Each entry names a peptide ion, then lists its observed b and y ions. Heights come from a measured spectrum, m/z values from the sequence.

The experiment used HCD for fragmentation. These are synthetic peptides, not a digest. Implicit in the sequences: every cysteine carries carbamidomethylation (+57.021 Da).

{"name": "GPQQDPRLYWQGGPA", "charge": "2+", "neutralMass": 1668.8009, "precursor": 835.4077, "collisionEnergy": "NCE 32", "peakList": {"187.108": [100, "y(2)"],"1144.590": [68, "y(10)"],"244.129": [18, "y(3)"],"1483.708": [18, "b(13)"],"155.081": [17, "b(2)"],"1369.665": [15, "b(11)"],"1055.527": [13, "b(9)"],"1241.606": [13, "b(10)"],"526.226": [12, "b(5)"],"283.140": [10, "b(3)"],"411.199": [10, "b(4)"],"301.151": [8, "y(4)"],"1426.686": [8, "b(12)"],"429.209": [6, "y(5)"],"1259.617": [6, "y(11)"],"779.379": [5, "b(7)"],"615.289": [4, "y(6)"],"685.336": [4, "b(11) 2+"],"892.464": [4, "b(8)"],"1387.675": [4, "y(12)"],"528.267": [2, "b(9) 2+"],"713.847": [2, "b(12) 2+"],"742.357": [2, "b(13) 2+"],"1047.537": [2, "y(9)"],"1515.734": [2, "y(13)"],"621.307": [1, "b(10) 2+"]}}

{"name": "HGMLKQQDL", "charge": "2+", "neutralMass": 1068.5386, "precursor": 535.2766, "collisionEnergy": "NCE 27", "peakList": {"469.729": [100, "b(8) 2+"],"932.487": [64, "y(8)"],"195.088": [56, "b(2)"],"439.212": [38, "b(4)"],"875.466": [35, "y(7)"],"412.216": [34, "b(7) 2+"],"695.366": [31, "b(6)"],"326.128": [21, "b(3)"],"631.341": [18, "y(5)"],"247.129": [17, "y(2)"],"744.425": [17, "y(6)"],"375.187": [15, "y(3)"],"567.307": [15, "b(5)"],"132.102": [13, "y(1)"],"348.187": [13, "b(6) 2+"]}}

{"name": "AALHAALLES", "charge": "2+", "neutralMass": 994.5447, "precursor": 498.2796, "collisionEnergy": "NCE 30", "peakList": {"648.383": [100, "b(7)"],"535.299": [45, "b(6)"],"761.467": [43, "b(8)"],"106.050": [35, "y(1)"],"464.262": [20, "b(5)"],"393.224": [15, "b(4)"],"235.092": [12, "y(2)"],"890.509": [11, "b(9)"],"324.695": [3, "b(7) 2+"],"348.177": [2, "y(3)"],"381.237": [2, "b(8) 2+"],"143.081": [1, "b(2)"],"256.166": [1, "b(3)"]}}

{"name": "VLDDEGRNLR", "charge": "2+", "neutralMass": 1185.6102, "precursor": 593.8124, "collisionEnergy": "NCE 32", "peakList": {"372.709": [100, "y(6) 2+"],"430.223": [69, "y(7) 2+"],"175.119": [23, "y(1)"],"308.188": [21, "y(5) 2+"],"544.278": [14, "y(9) 2+"],"487.736": [12, "y(8) 2+"],"213.160": [11, "b(2)"],"1012.506": [8, "b(9)"],"899.422": [7, "b(8)"],"402.246": [6, "y(3)"],"288.203": [4, "y(2)"],"328.187": [4, "b(3)"],"785.379": [4, "b(7)"],"974.465": [4, "y(8)"],"443.214": [2, "b(4)"],"615.369": [1, "y(5)"]}}

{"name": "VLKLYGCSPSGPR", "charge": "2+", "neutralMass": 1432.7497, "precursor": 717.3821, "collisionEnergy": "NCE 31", "peakList": {"980.425": [100, "y(9)"],"1093.510": [66, "y(10)"],"611.306": [64, "y(11) 2+"],"817.362": [62, "y(8)"],"454.339": [34, "b(4)"],"667.848": [17, "y(12) 2+"],"1221.604": [12, "y(11)"],"600.310": [10, "y(6)"],"175.119": [9, "y(1)"],"341.255": [9, "b(3)"],"617.402": [9, "b(5)"],"760.341": [9, "y(7)"],"213.160": [8, "b(2)"],"513.278": [8, "y(5)"],"272.172": [4, "y(2)"],"329.193": [3, "y(3)"],"834.454": [2, "b(7)"]}}

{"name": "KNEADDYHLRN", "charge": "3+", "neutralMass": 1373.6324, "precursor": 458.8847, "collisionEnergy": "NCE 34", "peakList": {"402.246": [100, "y(3)"],"270.156": [68, "y(4) 2+"],"539.305": [66, "y(4)"],"351.688": [56, "y(5) 2+"],"133.061": [43, "y(1)"],"289.162": [32, "y(2)"],"702.368": [26, "y(5)"],"558.252": [25, "b(5)"],"502.233": [24, "y(8) 2+"],"673.279": [24, "b(6)"],"1003.459": [22, "y(8)"],"623.776": [19, "y(10) 2+"],"932.422": [19, "y(7)"],"817.395": [18, "y(6)"],"409.201": [16, "y(6) 2+"],"566.755": [15, "y(9) 2+"],"372.188": [10, "b(3)"],"466.715": [10, "y(7) 2+"]}}

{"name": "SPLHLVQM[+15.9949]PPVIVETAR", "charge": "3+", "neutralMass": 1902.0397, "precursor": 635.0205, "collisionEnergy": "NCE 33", "peakList": {"491.290": [100, "y(9) 2+"],"688.399": [72, "y(6)"],"981.573": [57, "y(9)"],"884.520": [56, "y(8)"],"575.315": [40, "y(5)"],"922.482": [38, "b(8)"],"461.744": [32, "b(8) 2+"],"775.446": [32, "b(7)"],"388.227": [23, "b(7) 2+"],"647.388": [22, "b(6)"],"787.467": [20, "y(7)"],"442.764": [17, "y(8) 2+"],"476.246": [17, "y(4)"],"548.319": [17, "b(5)"],"347.204": [10, "y(3)"],"435.235": [10, "b(4)"],"175.119": [8, "y(1)"],"510.271": [7, "b(9) 2+"],"185.092": [4, "b(2)"],"558.797": [4, "b(10) 2+"],"608.331": [4, "b(11) 2+"],"344.703": [3, "y(6) 2+"],"246.156": [2, "y(2)"],"298.176": [2, "b(3)"],"324.197": [2, "b(6) 2+"],"564.808": [2, "y(10) 2+"],"1215.655": [2, "b(11)"],"803.443": [1, "y(14) 2+"],"1128.608": [1, "y(10)"]}}

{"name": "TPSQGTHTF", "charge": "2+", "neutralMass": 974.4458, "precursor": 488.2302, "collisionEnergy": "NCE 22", "peakList": {"437.706": [100, "y(8) 2+"],"166.086": [69, "y(1)"],"777.353": [61, "y(7)"],"405.691": [60, "b(8) 2+"],"562.262": [34, "y(5)"],"199.108": [33, "b(2)"],"267.134": [30, "y(2)"],"389.180": [29, "y(7) 2+"],"709.326": [20, "b(7)"],"355.167": [17, "b(7) 2+"],"810.374": [12, "b(8)"],"471.220": [11, "b(5)"],"414.198": [9, "b(4)"],"874.405": [9, "y(8)"]}}

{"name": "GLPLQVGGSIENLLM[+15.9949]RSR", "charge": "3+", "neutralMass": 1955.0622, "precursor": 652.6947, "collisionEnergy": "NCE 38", "peakList": {"674.854": [100, "y(12) 2+"],"724.388": [92, "y(13) 2+"],"788.417": [89, "y(14) 2+"],"844.959": [43, "y(15) 2+"],"175.119": [21, "y(1)"],"268.166": [21, "b(3)"],"893.486": [21, "y(16) 2+"],"453.253": [17, "y(7) 2+"],"262.151": [15, "y(2)"],"646.343": [15, "y(11) 2+"],"171.113": [13, "b(2)"],"396.231": [11, "y(6) 2+"],"517.774": [9, "y(8) 2+"],"574.316": [6, "y(9) 2+"],"617.832": [6, "y(10) 2+"],"418.252": [4, "y(3)"],"381.250": [2, "b(4)"]}}